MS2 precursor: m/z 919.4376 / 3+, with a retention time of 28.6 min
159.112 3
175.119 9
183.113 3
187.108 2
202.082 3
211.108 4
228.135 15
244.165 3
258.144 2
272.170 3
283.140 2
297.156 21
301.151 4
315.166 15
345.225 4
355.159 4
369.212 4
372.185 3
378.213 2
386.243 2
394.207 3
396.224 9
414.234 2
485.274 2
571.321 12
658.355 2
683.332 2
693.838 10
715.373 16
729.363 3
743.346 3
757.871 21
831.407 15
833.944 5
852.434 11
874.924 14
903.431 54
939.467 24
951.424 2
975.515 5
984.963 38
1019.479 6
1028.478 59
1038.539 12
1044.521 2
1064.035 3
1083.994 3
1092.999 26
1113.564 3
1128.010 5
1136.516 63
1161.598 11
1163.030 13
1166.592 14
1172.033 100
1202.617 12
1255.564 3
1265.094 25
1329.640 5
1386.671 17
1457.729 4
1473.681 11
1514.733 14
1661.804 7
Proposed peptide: LNSVASESYGSFGAGYQVSHGSPEAVR
Conf.: 99%
Not ruled out: none in contention
Chemical formula: C119H178N34O42; Error: +2.6 ppm; Share of listed intensity explained: 89%; Backbone bonds with an ion: 23 of 26; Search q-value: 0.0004; Observed mass: 2755.291 Da
Fragment annotation: y1 (175.119); y3 (345.225); y5 (571.321); y6 (658.355); y7 (715.373); y8 (852.434); y9 (939.467); y10 (1038.539); y11 (1166.592); y12 (1329.640); y13 (1386.671); y13(2+) (693.838); y14 (1457.729); y14(2+) (729.363); y15 (1514.733); y15(2+) (757.871); y16 (1661.804); y16(2+) (831.407); y17(2+) (874.924); y18(2+) (903.431); y19(2+) (984.963); y20(2+) (1028.478); y21(2+) (1092.999); y22(2+) (1136.516); y23(2+) (1172.033); y25(2+) (1265.094); b2 (228.135); b3 (315.166); b4 (414.234); b5 (485.274); y20-H2O(2+) (1019.479); y21-H2O(2+) (1083.994); y22-NH3(2+) (1128.010); y23-H2O(2+) (1163.030); b2-NH3 (211.108); b3-H2O (297.156); b4-H2O (396.224); b7-H2O (683.332); internal-SV-CO (159.112); internal-SV (187.108); internal-NS (202.082); internal-SVA (258.144); internal-NSV-H2O (283.140); internal-NSV (301.151); internal-NSVA (372.185)

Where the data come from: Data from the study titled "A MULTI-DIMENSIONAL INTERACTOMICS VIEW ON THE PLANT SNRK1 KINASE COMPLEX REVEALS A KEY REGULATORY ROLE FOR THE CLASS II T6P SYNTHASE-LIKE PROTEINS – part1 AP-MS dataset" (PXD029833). The sample derives from Arabidopsis thaliana. Proteolytic enzyme: trypsin.